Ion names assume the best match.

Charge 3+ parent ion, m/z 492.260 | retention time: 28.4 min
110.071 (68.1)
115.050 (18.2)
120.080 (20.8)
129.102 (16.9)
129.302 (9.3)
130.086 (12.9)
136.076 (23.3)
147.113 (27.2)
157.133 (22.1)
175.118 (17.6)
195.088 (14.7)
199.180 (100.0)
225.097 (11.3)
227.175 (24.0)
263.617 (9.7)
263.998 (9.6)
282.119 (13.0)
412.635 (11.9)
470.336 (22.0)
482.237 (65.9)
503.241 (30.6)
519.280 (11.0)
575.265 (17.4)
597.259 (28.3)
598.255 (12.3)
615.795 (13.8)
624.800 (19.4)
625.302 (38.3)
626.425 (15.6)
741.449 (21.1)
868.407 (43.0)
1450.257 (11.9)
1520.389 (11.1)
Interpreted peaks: y1+ at 175.12, y4+ at 482.24, y5+ at 597.26, y8+ at 868.41, y9++ at 503.24, y11++ at 575.27, y12++ at 624.80, b2+ at 227.18, y12-H2O++ at 615.80, a2+ at 199.18, int HG at 195.09, int SH at 225.10, int GSH at 282.12, Imm-H at 110.07, Imm-Y at 136.08
Interpretation: LIVGSHGTLN[+0.9840]GYSR (near certain, 99%)
PTMs: deamidation on N10 | Matched intensity: 62% | Bonds covered: 7 of 13 | From protein: Apyrase-like (LOC103522838, A0A1S3DS04) | Residues: 128-141

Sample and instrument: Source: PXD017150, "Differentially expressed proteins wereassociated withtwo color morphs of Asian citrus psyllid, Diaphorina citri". This one is from Diaphorina citri. Enzymatic digestion was performed using trypsin. Acquisition instrument: Q Exactive.